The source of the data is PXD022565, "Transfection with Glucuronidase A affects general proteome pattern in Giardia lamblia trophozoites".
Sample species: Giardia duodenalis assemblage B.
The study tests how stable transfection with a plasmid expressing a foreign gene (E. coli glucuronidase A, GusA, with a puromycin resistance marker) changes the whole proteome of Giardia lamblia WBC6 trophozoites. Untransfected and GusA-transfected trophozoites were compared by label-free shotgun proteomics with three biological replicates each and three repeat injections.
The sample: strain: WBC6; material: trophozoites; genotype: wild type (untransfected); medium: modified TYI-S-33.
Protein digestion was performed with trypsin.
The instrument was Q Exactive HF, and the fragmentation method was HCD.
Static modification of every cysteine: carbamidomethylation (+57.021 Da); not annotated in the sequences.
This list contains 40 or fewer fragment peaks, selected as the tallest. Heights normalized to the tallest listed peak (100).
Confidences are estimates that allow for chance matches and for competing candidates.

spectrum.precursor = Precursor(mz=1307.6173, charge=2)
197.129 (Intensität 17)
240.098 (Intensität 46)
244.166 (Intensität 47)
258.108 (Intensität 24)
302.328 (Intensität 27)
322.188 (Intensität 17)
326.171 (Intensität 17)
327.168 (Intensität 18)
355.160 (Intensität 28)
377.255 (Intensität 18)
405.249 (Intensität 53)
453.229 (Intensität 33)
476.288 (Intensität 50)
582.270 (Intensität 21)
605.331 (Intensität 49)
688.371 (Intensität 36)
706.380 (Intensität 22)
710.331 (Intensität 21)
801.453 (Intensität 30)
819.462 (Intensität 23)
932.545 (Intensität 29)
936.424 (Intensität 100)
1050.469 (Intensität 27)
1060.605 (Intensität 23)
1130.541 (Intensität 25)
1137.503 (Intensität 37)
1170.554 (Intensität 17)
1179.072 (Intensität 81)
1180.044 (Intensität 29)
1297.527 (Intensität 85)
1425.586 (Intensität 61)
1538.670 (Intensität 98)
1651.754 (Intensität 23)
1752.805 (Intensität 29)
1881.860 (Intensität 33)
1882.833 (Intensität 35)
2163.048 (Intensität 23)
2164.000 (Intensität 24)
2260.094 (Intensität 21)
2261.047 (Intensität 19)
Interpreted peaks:
mz,ion
936.424,y7
1538.670,y12
1297.527,y10
1179.072,y20(2+)
1425.586,y11
405.249,PPPL internal
476.288,PPPLA internal
605.331,PPPLAE internal
240.098,b2-H2O
1137.503,y9
453.229,y3
1881.860,y15
1752.805,y14
355.160,b3
1050.469,y8
1130.541,y19(2+)
258.108,b2
2163.048,y18
1651.754,y13
710.331,y5
582.270,y4
2260.094,y19
327.168,a3
1170.554,y20-NH3(2+)
322.188,y2
Interpretation: [Acetyl]-TNPPPLAETILQCSNPEQEMFR
Match confidence: almost certain, 99%
PTMs: acetylation on the N-terminus | Elemental formula: C112H176N30O38S2 | Calculated monoisotopic mass: 2613.2203 Da | Share of listed intensity explained: 72% | Bond coverage: 16 of 21 | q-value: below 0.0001 | Observed mass: 2613.220 Da | Order not fixed by the main ion series: T1-N2, P5-A7, P16-E17, F21-R22